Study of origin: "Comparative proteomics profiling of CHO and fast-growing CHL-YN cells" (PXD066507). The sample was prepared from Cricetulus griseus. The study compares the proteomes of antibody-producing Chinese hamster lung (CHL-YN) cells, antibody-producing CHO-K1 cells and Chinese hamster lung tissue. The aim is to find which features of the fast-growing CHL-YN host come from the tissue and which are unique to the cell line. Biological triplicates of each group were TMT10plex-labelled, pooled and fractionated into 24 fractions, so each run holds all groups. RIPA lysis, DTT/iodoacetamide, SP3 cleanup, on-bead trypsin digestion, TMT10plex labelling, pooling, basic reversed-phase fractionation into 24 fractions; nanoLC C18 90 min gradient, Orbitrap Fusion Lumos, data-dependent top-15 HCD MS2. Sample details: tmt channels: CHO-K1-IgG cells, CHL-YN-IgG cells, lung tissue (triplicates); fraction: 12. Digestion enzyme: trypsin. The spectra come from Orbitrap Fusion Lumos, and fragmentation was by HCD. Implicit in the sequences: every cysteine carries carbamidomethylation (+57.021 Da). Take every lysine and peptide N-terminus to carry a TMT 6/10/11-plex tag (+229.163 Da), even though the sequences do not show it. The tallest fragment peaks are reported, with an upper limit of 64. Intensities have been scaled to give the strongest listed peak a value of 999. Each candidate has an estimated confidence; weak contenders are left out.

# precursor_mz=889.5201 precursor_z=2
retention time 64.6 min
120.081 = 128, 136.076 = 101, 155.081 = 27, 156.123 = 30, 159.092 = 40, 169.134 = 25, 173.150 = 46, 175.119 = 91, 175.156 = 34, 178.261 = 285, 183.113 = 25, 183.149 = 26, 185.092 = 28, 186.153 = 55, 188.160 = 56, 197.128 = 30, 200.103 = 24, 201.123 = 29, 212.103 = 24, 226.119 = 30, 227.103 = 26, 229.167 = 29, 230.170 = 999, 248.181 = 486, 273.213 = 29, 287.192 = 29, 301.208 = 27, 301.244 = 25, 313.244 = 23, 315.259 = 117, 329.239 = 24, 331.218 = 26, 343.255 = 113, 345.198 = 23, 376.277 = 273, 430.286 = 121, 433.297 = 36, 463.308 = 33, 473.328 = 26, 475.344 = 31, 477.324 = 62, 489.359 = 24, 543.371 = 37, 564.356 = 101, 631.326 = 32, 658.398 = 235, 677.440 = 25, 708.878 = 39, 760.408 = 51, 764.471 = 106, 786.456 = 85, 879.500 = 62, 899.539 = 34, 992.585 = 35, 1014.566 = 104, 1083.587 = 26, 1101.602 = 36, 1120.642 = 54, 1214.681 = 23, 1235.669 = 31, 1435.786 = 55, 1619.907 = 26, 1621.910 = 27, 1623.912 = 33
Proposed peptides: {"ISLDQIDSLSTK": "99%"}
Chemical formula: C72[13C]8H138N16[15N]2O26 | Intensity explained: 55% | Observed mass: 1777.026 Da | Stretches of unproven order: none
Fragment matches: {"intact tag": 230.170, "a1": 315.259, "b1": 343.255, "y1": 376.277, "b2": 430.286, "y2": 477.324, "b3": 543.371, "y3": 564.356, "b4": 658.398, "y4": 677.440, "y5": 764.471, "b5": 786.456, "y6": 879.500, "b6": 899.539, "y7": 992.585, "b7": 1014.566, "b8-H2O": 1083.587, "b8": 1101.602, "y8": 1120.642, "b9": 1214.681, "y9": 1235.669, "y11": 1435.786}